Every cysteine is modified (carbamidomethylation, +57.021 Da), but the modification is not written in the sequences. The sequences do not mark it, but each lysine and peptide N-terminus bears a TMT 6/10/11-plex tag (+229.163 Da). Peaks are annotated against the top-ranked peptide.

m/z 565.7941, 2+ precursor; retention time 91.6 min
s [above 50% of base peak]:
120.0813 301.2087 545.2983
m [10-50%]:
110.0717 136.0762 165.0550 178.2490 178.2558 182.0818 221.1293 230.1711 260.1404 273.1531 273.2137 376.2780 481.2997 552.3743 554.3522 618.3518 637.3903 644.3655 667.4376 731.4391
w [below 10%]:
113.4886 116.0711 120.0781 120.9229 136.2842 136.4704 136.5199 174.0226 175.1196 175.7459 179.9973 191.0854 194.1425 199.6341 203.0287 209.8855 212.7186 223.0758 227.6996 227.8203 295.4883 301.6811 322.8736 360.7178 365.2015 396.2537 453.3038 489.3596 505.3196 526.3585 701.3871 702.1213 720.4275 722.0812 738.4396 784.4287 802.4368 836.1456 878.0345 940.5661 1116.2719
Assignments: 182.0818: y_1 +Y; 301.2087: b_1 +A; 545.2983: b_3 +PM[Oxidation]; 644.3655: b_4 +V; 701.3871: b_5 +G; 802.4368: b_6 +T; 481.2997: b_3-CH4SO; 637.3903: b_5-CH4SO; 738.4396: b_6-CH4SO; 784.4287: b_6-H2O; 273.2137: a_1; 120.0813: Imm-F; 136.0762: Imm-Y; 230.1711: tag ion
Putative peptide: APM[Oxidation]VGTFY (confidence 95%)
Formula: C50[13C]4H80N9[15N]O14S; Calculated monoisotopic mass: 1129.5681 Da; Error: +4.9 ppm; Intensity explained: 42%; Bonds covered: 6 of 7; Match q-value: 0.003; Protein match: Acetyl-CoA carboxylase, biotin carboxyl carrier protein (Dhaf_3508, B8FQ65); Residues: 550-557; Neutral mass: 1129.574 Da; Termini: one end was not made by the enzyme

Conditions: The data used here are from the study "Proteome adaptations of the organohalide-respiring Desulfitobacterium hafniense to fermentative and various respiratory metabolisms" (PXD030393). The sample derives from Desulfitobacterium hafniense DCB-2. Sample conditions: strain: DCB-2; material: cells; extract: OFF-Gel peptide fraction; fraction: 04. Proteins were proteolysed with trypsin. Spectra from Orbitrap Fusion Lumos, fragmentation method HCD.